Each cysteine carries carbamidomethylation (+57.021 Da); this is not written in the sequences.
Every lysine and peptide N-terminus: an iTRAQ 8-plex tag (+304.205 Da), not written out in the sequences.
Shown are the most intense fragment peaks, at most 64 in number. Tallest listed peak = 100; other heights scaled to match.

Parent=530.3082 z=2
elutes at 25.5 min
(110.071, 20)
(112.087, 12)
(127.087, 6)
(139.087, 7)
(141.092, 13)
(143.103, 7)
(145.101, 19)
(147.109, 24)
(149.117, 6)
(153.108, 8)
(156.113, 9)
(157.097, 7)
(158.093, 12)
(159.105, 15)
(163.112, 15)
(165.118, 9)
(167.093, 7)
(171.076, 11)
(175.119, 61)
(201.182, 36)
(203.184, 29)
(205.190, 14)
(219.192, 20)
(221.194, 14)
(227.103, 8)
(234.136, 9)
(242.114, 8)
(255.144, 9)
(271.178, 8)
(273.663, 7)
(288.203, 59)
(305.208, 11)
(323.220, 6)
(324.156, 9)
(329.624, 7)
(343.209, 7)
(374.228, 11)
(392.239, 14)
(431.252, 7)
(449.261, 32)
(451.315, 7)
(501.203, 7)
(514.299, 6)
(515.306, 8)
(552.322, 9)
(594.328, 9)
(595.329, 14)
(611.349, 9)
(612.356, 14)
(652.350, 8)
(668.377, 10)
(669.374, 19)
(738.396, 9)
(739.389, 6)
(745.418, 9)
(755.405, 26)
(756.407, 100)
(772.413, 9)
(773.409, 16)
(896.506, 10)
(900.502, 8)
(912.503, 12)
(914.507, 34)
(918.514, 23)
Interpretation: SGPPELR
Est. probability: 98%
Mods: only the fixed ones
Formula: C39[13C]7H78N13[15N]O14
Matched intensity: 26%
Bond coverage: 5 of 6
Protein's organism: Capra hircus
Order not fixed by the main ion series: P4-E5
Marked peaks:
112.087 imm R-NH3
158.093 y1-NH3
175.119 y1
271.178 y2-NH3
288.203 y2
324.156 int(PPE)
392.239 b1
431.252 b2-H2O
449.261 b2
514.299 y4
594.328 y5-NH3
611.349 y5
668.377 y6
772.413 b5

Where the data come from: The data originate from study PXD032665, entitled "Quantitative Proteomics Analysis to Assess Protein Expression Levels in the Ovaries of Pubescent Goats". Species of origin: Capra hircus. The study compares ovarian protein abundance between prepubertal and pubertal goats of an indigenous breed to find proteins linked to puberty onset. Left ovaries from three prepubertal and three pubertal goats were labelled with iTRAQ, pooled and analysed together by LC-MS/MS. Conditions of this sample: strain: Anhui white goat; material: ovary; itraq mix: prepubertal and pubertal ovaries. Peptides were generated by digestion with trypsin. Data acquired on Q Exactive HF.